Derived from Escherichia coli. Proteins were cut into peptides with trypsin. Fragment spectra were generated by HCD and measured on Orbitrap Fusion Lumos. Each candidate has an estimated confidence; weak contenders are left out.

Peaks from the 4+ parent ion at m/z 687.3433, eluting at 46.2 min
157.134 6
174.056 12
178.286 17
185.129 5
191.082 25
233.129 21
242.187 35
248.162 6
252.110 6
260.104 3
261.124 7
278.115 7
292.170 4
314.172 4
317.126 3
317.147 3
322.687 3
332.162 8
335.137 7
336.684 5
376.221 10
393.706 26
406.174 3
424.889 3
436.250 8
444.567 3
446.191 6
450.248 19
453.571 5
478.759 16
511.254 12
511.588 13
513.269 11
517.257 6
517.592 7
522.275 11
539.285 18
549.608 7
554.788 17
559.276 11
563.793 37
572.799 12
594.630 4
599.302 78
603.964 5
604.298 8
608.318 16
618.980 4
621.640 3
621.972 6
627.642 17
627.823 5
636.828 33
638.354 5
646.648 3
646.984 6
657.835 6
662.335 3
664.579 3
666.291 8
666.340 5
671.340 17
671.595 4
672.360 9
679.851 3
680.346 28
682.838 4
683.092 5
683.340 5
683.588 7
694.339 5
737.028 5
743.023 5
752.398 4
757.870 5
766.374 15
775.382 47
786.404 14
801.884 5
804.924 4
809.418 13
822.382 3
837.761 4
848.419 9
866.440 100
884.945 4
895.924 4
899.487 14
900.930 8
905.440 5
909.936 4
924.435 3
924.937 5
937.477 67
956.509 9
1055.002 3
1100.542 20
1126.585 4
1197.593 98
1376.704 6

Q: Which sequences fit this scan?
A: NHGHIINIGSTAGSW[+3.9949]PYAGGNVYGATK
P(correct): 0.90
Close rivals: nothing close

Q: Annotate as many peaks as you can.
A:
- y2 +TK, 248.162
- y4 +GA, 376.221
- y5 +Y, 539.285
- y6 +V, 638.354
- y7 +N, 752.398
- y8 +G, 809.418
- y9 +G, 866.440
- y10 +A, 937.477
- y11 +Y, 1100.542
- y12 +P, 1197.593
- y12(2+), 599.302
- y13(2+) +W[+3.9949], 694.339
- y16(2+) +AGS, 801.884
- y18(2+) +ST, 895.924
- y19(2+) +G, 924.435
- b2 +NH, 252.110
- b4 +GH, 446.191
- b5 +I, 559.276
- b6 +I, 672.360
- b6(2+), 336.684
- b7 +N, 786.404
- b7(2+), 393.706
- b8 +I, 899.487
- b8(2+), 450.248
- b9 +G, 956.509
- b9(2+), 478.759
- b10(2+) +S, 522.275
- b11(2+) +T, 572.799
- b12(2+) +A, 608.318
- b13(2+) +G, 636.828
- b13(3+), 424.889
- b14(2+) +S, 680.346
- b15(2+) +W[+3.9949], 775.382
- b15(3+), 517.257
- b16(3+) +P, 549.608
- b17(2+) +Y, 905.440
- b17(3+), 603.964
- b18(3+) +A, 627.642
- b19(3+) +G, 646.648
- b21(2+) +GN, 1055.002
- b10-18(2+), 513.269
- b11-18, 1126.585
- b11-18(2+), 563.793
- b13-18(2+), 627.823
- b14-18(2+), 671.340
- prec-18(4+), 682.838
- prec-17(4+), 683.092
- internal-PY-28, 233.129
- internal-SW[+3.9949]-18, 260.104
- internal-PY, 261.124
- internal-SW[+3.9949], 278.115
- internal-GSW[+3.9949]-18, 317.126
- internal-GSTA, 317.147
- internal-PYA, 332.162
- internal-GSW[+3.9949], 335.137
- internal-AGSW[+3.9949], 406.174
- b15(3+) isotope, 517.592
- b17(3+) isotope, 604.298
- b19(3+) isotope, 646.984
- prec-17(4+) isotope, 683.340
- prec-17(4+) 2nd isotope, 683.588
- y19(2+) isotope, 924.937

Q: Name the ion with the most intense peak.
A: The peak at m/z 866.440 is the ion y9, which here means the last 9 residues (GGNVYGATK), charge 1+.

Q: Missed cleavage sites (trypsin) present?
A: The peptide contains none.